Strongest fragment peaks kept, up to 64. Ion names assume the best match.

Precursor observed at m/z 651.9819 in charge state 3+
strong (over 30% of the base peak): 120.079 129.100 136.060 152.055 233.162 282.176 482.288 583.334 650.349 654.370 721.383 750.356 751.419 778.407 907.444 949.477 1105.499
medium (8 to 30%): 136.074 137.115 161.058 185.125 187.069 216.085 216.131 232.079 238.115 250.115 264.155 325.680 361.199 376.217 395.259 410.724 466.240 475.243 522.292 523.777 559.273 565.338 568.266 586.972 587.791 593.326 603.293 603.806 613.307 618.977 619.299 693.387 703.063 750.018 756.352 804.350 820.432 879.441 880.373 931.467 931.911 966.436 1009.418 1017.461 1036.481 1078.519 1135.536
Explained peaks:
185.125 → y1
282.176 → y2
395.259 → y3
482.288 → y4
583.334 → y5
654.370 → y6
751.419 → y7
376.217 → y7^2+
522.292 → b6
593.326 → b7
650.349 → b8
325.680 → b8^2+
721.383 → b9
361.199 → b9^2+
778.407 → b10
907.444 → b11
1036.481 → b12
820.432 → y8-98
410.724 → y8-98^2+
949.477 → y9-98
475.243 → y9-98^2+
1078.519 → y10-98
1135.536 → y11-98
568.266 → y11-98^2+
1105.499 → b13-98
565.338 → a7
693.387 → a9
879.441 → a11
187.069 → GE internal
Top candidate: R[Label:13C(6)15N(4)]GLGAGAGAGEES[Phospho]PATSLPR[Label:13C(6)15N(4)] (prob. 99%)
Modified residues: a heavy SILAC label on R1, phosphorylation on S13 and a heavy SILAC label on R20; Intensity explained: 56%; Backbone bonds with an ion: 14 of 19; Species: Homo sapiens

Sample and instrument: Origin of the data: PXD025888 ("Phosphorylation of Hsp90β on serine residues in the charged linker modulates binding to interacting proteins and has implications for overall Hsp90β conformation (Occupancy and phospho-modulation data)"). Organism(s): Homo sapiens. Instrument for these spectra: Orbitrap Fusion.